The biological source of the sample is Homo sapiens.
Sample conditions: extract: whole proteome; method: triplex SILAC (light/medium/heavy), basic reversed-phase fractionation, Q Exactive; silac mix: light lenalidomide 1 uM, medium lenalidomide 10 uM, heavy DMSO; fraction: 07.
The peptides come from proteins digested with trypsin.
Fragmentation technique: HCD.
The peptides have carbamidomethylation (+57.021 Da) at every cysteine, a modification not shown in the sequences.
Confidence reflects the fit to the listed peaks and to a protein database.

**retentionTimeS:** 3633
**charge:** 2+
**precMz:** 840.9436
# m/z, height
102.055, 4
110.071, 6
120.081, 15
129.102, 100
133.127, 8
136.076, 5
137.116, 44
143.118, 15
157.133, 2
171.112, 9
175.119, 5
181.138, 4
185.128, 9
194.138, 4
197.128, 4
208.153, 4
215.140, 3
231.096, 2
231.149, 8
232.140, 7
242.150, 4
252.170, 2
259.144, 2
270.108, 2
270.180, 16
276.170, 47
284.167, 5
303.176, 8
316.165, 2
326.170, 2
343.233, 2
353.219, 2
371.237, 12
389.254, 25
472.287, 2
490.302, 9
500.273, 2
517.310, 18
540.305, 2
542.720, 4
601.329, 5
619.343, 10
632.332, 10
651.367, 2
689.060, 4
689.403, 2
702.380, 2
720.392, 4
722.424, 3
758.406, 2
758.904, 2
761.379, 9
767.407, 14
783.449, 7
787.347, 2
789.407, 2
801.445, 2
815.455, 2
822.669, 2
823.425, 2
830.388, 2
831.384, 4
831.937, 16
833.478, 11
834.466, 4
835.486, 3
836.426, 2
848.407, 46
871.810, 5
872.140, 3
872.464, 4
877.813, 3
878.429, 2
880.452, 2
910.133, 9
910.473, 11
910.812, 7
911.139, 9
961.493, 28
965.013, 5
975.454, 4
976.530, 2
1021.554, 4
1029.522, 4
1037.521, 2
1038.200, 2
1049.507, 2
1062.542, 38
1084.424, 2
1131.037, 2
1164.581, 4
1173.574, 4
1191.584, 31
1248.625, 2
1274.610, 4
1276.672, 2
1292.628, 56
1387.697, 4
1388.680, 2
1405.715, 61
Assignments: {"175.12": "y1 +R", "232.14": "y2 +G", "303.18": "y3 +A", "517.31": "y5 +TL", "632.33": "y6 +D", "761.38": "y7 +E", "848.41": "y8 +S", "961.49": "y9 +L", "1062.54": "y10 +T", "1191.58": "y11 +E", "1292.63": "y12 +T", "1405.72": "y13 +L", "767.41": "y14^2+ +K", "276.17": "b2 +FK", "389.25": "b3 +L", "490.30": "b4 +T", "619.34": "b5 +E", "720.39": "b6 +T", "833.48": "b7 +L", "1164.58": "b10 +SED", "831.38": "y8-NH3", "1173.57": "y11-H2O", "1274.61": "y12-H2O", "1387.70": "y13-H2O", "1388.68": "y13-NH3", "758.41": "y14-H2O^2+", "259.14": "b2-NH3", "472.29": "b4-H2O", "601.33": "b5-H2O", "702.38": "b6-H2O", "831.94": "prec-H2O^2+", "157.13": "int LA-CO", "185.13": "int LA", "197.13": "int LT-H2O", "215.14": "int LT", "231.10": "int TE", "242.15": "int LAG", "343.23": "int KLT", "102.06": "immonium E", "120.08": "immonium F", "758.90": "y14-H2O^2+ iso1"}
Peptide: FKLTETLSEDTLAGR
ID confidence: 0.99
Modified residues: none; Molecular formula: C73H121N19O26; From protein: Probable helicase with zinc finger domain (HELZ, P42694); Location: 511-525; Protein's organism: Homo sapiens; Neutral mass: 1679.873 Da